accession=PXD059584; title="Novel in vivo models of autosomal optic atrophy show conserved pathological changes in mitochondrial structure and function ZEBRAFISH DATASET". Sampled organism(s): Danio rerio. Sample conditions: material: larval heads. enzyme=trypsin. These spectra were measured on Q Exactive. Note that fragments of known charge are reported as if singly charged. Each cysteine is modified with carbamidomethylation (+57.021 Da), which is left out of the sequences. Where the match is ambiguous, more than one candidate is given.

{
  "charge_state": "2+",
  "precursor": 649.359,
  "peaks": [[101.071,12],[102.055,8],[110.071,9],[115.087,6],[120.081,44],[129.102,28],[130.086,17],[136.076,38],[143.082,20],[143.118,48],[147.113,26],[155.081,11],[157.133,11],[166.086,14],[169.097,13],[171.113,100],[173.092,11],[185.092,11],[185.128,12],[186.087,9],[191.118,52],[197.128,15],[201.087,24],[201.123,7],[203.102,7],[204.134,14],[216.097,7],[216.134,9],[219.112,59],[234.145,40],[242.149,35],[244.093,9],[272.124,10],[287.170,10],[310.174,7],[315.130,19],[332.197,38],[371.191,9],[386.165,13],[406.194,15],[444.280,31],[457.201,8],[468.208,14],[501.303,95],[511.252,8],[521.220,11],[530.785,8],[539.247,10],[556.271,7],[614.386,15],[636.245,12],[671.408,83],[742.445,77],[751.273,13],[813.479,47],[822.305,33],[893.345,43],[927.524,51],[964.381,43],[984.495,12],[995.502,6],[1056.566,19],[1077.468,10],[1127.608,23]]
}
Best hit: VAAENAAGIGPISK
Estimated confidence: confident, 99%
Runners-up: n/a
Modifications: none; Monoisotopic mass: 1296.7038 Da; Share of listed intensity explained: 61%; Measured neutral mass: 1296.703 Da; Order taken from the database: V1-A2, P11-I12
Fragment matches: 171.113 -> b2, 501.303 -> y5, 671.408 -> y7, 742.445 -> y8, 927.524 -> y10, 143.118 -> a2, 813.479 -> y9, 234.145 -> y2, 242.149 -> b3, 444.280 -> y4, 129.102 -> y1-H2O, 147.113 -> y1, 201.087 -> int. AE, 1127.608 -> y12, 143.082 -> int. AA, 315.130 -> int. AEN, 1056.566 -> y11, 130.086 -> y1-NH3, 614.386 -> y6, 468.208 -> b5-NH3, 386.165 -> int. AAEN, 173.092 -> int. AE-CO, 155.081 -> int. GP, 272.124 -> int. AAE, 539.247 -> b6-NH3, 186.087 -> int. NA, 244.093 -> int. EN, 216.134 -> y2-H2O, 371.191 -> b4, 102.055 -> immonium E, 201.123 -> int. IS, 556.271 -> b6, 216.097 -> int. EN-CO, 115.087 -> int. AA-CO